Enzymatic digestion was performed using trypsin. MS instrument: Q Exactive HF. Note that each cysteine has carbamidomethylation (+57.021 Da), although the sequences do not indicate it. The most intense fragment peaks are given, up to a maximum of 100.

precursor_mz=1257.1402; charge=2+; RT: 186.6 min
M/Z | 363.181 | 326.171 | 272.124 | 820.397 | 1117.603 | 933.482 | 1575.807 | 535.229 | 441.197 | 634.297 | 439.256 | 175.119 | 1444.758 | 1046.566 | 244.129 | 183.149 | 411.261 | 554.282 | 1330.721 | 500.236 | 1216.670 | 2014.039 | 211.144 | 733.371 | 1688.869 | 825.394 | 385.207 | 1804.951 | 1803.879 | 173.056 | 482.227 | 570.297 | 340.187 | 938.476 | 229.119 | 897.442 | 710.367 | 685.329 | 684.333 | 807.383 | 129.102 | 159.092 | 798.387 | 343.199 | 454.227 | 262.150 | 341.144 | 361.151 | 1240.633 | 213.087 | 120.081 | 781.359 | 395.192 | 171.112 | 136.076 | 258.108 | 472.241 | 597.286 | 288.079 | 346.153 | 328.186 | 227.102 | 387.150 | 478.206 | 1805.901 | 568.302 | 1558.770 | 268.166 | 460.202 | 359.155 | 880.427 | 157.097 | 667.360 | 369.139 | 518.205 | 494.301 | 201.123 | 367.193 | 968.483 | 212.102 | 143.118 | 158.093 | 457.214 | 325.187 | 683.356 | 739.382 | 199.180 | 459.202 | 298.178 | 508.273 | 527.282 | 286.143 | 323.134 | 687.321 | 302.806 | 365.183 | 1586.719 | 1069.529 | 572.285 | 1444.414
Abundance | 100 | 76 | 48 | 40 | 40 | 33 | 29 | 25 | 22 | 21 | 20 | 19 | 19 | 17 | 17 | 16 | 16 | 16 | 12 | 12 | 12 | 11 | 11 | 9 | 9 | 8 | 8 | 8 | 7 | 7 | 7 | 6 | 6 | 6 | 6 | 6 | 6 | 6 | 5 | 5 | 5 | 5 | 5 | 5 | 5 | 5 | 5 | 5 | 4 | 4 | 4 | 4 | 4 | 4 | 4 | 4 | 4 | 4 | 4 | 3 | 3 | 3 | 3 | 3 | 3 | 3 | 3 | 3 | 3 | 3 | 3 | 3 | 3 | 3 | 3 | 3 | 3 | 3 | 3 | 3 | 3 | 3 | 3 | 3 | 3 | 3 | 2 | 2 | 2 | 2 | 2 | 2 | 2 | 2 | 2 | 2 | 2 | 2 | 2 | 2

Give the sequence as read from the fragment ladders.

Precursor m/z 1257.1402 at 2+ works out to 2512.266 Da neutral mass.

We read the y series from the C-terminus, starting from water plus a proton (19.018):
y1 175.119: +156.101 = R
y3 363.181: +188.062 = a gap that could be G + M, or S + T
y4 478.206: +115.025 = D
y5 535.229: +57.023 = G
y6 634.297: +99.068 = V
y7 733.371: +99.074 = V
y8 820.397: +87.026 = S
y9 933.482: +113.085 = L/I
y10 1046.566: +113.084 = L/I
y11 1117.603: +71.037 = A
y12 1216.670: +99.067 = V
y13 1330.721: +114.051 = N
y14 1444.758: +114.037 = N
y15 1575.807: +131.049 = M
y 2014.039: +438.232 = a stretch that the mass alone does not identify
MH+ - last y ion: 499.23 = a stretch that the mass alone does not identify

From a start of one proton (1.007), the b ions read from the N-terminal end:
b2 173.056: +172.049 = a gap that could be D + G
b3 272.124: +99.068 = V
b4 385.207: +113.083 = L/I
b5 500.236: +115.029 = D
b6 597.286: +97.050 = P
b7 710.367: +113.081 = L/I
b8 825.394: +115.027 = D
b9 938.476: +113.082 = L/I
b10 1069.529: +131.053 = M

Putting the steps together: [172.049 Da]VLDPLDLMNNVALLSVVGD[188.062 Da]R. This is not a full sequence. Mass does not tell L from I, so L stands for either.

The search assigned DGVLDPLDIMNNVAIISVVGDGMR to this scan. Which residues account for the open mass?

172.049 Da is DG, whose residues add up to 172.048.
188.062 Da is GM, whose residues add up to 188.062.
Total: 2512.267 Da calculated, 2512.266 Da from the precursor.

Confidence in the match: 99%
Ion assignments:
* 129.102 = internal GV-CO
* 143.118 = internal VA-CO
* 157.097 = internal GV
* 158.093 = y1-NH3
* 171.112 = internal VA
* 173.056 = b2
* 175.119 = y1
* 183.149 = internal PL-CO
* 201.123 = internal IS
* 211.144 = internal PL
* 213.087 = internal DP
* 229.119 = internal LD
* 244.129 = a3
* 272.124 = b3
* 326.171 = internal LDP
* 328.186 = internal VLD
* 343.199 = internal SVVG
* 346.153 = y3-NH3
* 363.181 = y3
* 367.193 = b4-H2O
* 385.207 = b4
* 439.256 = internal LDPL
* 441.197 = internal DPLD
* 459.202 = internal MNNV
* 460.202 = y4-H2O
* 472.241 = a5
* 478.206 = y4
* 482.227 = b5-H2O
* 500.236 = b5
* 518.205 = y5-NH3
* 535.229 = y5
* 570.297 = internal PLDIM
* 597.286 = b6
* 634.297 = y6
* 710.367 = b7
* 733.371 = y7
* 807.383 = b8-H2O
* 820.397 = y8
* 825.394 = b8
* 933.482 = y9
* 938.476 = b9
* 1046.566 = y10
* 1069.529 = b10
* 1117.603 = y11
* 1216.670 = y12
* 1330.721 = y13
* 1444.758 = y14
* 1558.770 = y15-NH3
* 1575.807 = y15
* 1688.869 = y16
* 2014.039 = y19